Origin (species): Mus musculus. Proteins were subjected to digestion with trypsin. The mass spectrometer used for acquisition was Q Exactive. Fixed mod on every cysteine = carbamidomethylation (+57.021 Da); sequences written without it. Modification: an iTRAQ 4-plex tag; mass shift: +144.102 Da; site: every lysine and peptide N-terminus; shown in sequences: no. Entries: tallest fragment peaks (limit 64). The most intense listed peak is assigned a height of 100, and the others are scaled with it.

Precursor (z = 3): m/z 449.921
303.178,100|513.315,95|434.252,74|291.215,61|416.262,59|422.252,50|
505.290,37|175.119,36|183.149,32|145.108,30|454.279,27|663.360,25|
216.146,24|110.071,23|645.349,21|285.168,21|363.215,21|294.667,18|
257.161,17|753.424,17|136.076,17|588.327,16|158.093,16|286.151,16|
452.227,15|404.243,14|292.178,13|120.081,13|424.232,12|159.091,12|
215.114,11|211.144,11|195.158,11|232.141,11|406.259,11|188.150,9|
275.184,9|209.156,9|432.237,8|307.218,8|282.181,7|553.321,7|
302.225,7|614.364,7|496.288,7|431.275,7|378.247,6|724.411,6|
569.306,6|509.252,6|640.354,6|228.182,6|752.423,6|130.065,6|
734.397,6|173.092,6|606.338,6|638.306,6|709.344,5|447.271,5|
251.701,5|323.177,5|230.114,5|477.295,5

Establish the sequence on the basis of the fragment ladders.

A neutral mass of 1346.741 Da follows from the precursor at m/z 449.921 with charge 3+.

Series: y; read from: C-terminus; start: water plus a proton (19.018):
y1 175.119: +156.101 = R
y2 232.141: +57.022 = G
y3 303.178: +71.037 = A
y4 416.262: +113.084 = L/I
y5 513.315: +97.053 = P
y6 614.364: +101.049 = T
The whole peptide (MH+) lies 733.38 above the last y ion, matching residues left unassigned

With a proton (1.007) as the starting point, the b ladder from the N-terminus reads:
b1 292.178: +291.171 = F with the terminal +144.10
b2 363.215: +71.037 = A
b3 434.252: +71.037 = A
b4 505.290: +71.038 = A
b5 606.338: +101.048 = T
b6 663.360: +57.022 = G
b7 734.397: +71.037 = A

The peptide FAAATGATPIAGR is the match, with a theoretical mass of 1346.743 Da. Telling L from I takes more than these masses.

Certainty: 99%
Matched peaks: 175.119 = y1 | 232.141 = y2 | 303.178 = y3 | 416.262 = y4 | 513.315 = y5 | 257.161 = y5++ | 614.364 = y6 | 292.178 = b1 | 363.215 = b2 | 434.252 = b3 | 505.290 = b4 | 606.338 = b5 | 663.360 = b6 | 734.397 = b7 | 158.093 = y1-NH3 | 215.114 = y2-NH3 | 285.168 = y3-H2O | 286.151 = y3-NH3 | 496.288 = y5-NH3 | 724.411 = y8-H2O | 588.327 = b5-H2O | 645.349 = b6-H2O | 406.259 = a3 | 477.295 = a4 | 173.092 = int(AT) | 183.149 = int(PI-CO) | 211.144 = int(PI) | 230.114 = int(ATG) | 282.181 = int(PIA) | 120.081 = F immonium | 145.108 = intact tag